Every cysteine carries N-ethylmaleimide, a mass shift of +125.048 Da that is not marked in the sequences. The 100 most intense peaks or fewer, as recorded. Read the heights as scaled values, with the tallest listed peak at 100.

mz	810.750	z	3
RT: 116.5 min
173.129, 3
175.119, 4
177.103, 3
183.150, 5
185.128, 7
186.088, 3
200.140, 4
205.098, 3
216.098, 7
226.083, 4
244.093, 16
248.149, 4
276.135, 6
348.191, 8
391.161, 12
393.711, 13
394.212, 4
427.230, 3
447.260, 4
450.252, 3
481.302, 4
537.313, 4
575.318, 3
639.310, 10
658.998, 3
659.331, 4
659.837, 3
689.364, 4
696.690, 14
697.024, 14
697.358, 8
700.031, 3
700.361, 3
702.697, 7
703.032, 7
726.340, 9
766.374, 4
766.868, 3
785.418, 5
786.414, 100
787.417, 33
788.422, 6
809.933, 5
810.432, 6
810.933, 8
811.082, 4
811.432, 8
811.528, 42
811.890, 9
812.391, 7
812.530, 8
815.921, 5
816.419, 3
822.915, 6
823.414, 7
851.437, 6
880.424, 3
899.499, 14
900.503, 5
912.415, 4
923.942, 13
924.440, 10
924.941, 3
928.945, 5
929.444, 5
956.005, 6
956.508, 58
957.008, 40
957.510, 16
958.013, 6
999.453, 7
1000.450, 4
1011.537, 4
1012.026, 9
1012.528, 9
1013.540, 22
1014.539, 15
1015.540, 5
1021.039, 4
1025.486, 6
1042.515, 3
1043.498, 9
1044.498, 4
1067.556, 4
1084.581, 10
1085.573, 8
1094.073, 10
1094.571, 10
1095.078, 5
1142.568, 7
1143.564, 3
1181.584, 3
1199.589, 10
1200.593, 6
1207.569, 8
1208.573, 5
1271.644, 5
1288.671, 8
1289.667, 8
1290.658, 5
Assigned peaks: 185.128 y1, 216.098 a2, 226.083 b2-H2O, 244.093 b2, 391.161 b3, 427.230 y3, 639.310 y5, 726.340 y6, 815.921 y14++, 816.419 y14++ iso1, 851.437 y15++, 912.415 y7, 956.508 y17++, 957.008 y17++ iso1, 957.510 y17++ iso2, 958.013 y17++ iso3, 999.453 y8, 1000.450 y8 iso1, 1011.537 y18-H2O++, 1012.026 y18-NH3++, 1012.528 y18-NH3++ iso1, 1067.556 b10, 1094.073 y19++, 1094.571 y19++ iso1, 1095.078 y19++ iso2
Top hit: NEFQPIAGPIK[+8.0142]DISWSPDNQR[+10.0083] [0.99]
PTMs: a heavy SILAC label on K11 and a heavy SILAC label on R21
Monoisotopic mass: 2429.2094 Da
Residues the ladder does not order: N1-E2, P5-I6, G8-I10, K11-I13, P17-D18, N19-Q20

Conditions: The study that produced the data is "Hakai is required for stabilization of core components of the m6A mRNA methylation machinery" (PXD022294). organism=Drosophila melanogaster. Experimental condition: strain: S2R+; material: cells; silac mix: Hakai knockdown (heavy) vs lacZ control knockdown (light), forward. Digest: trypsin. These are HCD spectra acquired on Q Exactive Plus.